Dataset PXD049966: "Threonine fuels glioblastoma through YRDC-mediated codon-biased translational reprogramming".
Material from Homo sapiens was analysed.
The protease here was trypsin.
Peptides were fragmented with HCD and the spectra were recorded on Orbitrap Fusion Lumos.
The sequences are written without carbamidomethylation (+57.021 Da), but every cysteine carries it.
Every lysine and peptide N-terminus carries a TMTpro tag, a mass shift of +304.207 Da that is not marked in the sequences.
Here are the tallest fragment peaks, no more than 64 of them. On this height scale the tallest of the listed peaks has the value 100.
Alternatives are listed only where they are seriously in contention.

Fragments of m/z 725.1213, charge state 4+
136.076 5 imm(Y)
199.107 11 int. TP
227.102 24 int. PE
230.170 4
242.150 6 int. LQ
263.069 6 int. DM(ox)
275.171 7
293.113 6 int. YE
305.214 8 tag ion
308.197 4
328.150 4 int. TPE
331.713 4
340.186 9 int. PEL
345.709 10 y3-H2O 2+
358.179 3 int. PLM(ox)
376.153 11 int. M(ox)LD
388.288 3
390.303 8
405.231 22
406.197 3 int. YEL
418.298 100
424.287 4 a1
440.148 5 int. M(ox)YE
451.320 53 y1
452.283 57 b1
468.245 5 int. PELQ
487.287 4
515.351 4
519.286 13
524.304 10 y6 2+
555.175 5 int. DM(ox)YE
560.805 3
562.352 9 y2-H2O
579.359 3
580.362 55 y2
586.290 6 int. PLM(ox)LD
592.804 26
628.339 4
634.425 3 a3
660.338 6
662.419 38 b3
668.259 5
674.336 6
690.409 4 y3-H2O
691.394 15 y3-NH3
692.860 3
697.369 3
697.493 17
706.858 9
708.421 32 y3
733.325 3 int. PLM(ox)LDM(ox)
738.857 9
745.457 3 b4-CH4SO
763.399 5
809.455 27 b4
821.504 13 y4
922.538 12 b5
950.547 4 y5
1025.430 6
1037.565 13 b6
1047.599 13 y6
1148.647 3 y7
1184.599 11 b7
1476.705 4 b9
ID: FPLM(ox)LDM(ox)YELCTPELQEK - 99%
Modifications: oxidation on M4 and oxidation on M7
Formula: C117[13C]14H207N23[15N]4O39S3
Error: +0.1 ppm
Backbone bonds with an ion: 14 of 17
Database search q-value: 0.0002
Precursor neutral mass: 2896.456 Da